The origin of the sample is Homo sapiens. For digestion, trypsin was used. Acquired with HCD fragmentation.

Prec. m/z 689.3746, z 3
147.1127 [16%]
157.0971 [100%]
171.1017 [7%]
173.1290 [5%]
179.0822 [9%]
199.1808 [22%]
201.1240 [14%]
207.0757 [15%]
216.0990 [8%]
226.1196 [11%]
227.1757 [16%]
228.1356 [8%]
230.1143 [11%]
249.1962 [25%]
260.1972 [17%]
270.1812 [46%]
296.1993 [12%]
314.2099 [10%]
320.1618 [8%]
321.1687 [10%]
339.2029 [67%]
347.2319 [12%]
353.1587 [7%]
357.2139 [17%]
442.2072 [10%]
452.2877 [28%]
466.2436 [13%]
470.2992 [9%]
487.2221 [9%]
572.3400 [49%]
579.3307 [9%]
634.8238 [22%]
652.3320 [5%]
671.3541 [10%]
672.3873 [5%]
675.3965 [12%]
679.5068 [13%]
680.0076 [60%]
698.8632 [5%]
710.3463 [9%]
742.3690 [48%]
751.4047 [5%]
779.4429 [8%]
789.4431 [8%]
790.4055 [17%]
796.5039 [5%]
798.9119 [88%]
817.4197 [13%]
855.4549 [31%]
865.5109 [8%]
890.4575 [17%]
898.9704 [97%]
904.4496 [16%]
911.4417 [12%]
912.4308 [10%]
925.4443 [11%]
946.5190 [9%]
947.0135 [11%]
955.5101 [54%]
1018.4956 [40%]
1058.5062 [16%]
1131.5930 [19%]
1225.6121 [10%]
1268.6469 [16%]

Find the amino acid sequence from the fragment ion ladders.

The 3+ precursor at m/z 689.3746 corresponds to a neutral mass of 2065.102 Da.

Series: y; read from: C-terminus; start: water plus a proton (19.018):
y1 147.1127: +128.0949 = K
y2 260.1972: +113.0845 = L/I
y3 347.2319: +87.0347 = S
y5 572.3400: +225.1081 = a gap (could be P + Q, in either order)
y7 817.4197: +245.0797 = a gap (could be M + N, in either order)
y8 904.4496: +87.0299 = S
y9 1018.4956: +114.0460 = N
y10 1131.5930: +113.0974 = L/I
y11 1268.6469: +137.0539 = H
Difference between MH+ and the last y ion: 797.46 = an unread stretch

Starting from a proton (1.007), the b series reads from the N-terminus:
b(n) 157.0971: +156.0898 = a gap (could be R, or G + V, in either order)
b(n) 270.1812: +113.0841 = L/I
b(n) 357.2139: +87.0327 = S
b(n) 470.2992: +113.0853 = L/I

The complement of y 1268.6469 lies 328.17 from b 470.2992: an unread stretch

So far the sequence reads <156.0898>LSL<328.17>HLNS<245.0797><225.1081>SLK, with masses in place of the unread parts. Each L may be isoleucine.

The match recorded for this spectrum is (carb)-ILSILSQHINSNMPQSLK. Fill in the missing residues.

(carb)-I weighs 156.090, for the gap of 156.0898.
LSQ weighs 328.175, for the gap of 328.17.
NM weighs 245.083, for the gap of 245.0797.
PQ weighs 225.111, for the gap of 225.1081.
Whole peptide: calculated 2065.099 Da, measured 2065.102.

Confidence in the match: almost certain
Ion assignments: 147.1127 y1, 157.0971 b1, 173.1290 internal LS-28, 199.1808 internal IL-28, 201.1240 internal LS, 216.0990 internal SQ, 226.1196 internal PQ, 227.1757 internal IL, 228.1356 internal IN, 260.1972 y2, 270.1812 b2, 296.1993 internal LSI-18, 314.2099 internal LSI, 339.2029 b3-18, 347.2319 y3, 353.1587 internal SQH, 357.2139 b3, 452.2877 b4-18, 466.2436 internal LSQH, 470.2992 b4, 572.3400 y5, 634.8238 y11^2+, 742.3690 y13^2+, 790.4055 y14-17^2+, 798.9119 y14^2+, 817.4197 y7, 855.4549 y15^2+, 890.4575 y16-17^2+, 898.9704 y16^2+, 904.4496 y8, 955.5101 y17^2+, 1018.4956 y9, 1131.5930 y10, 1268.6469 y11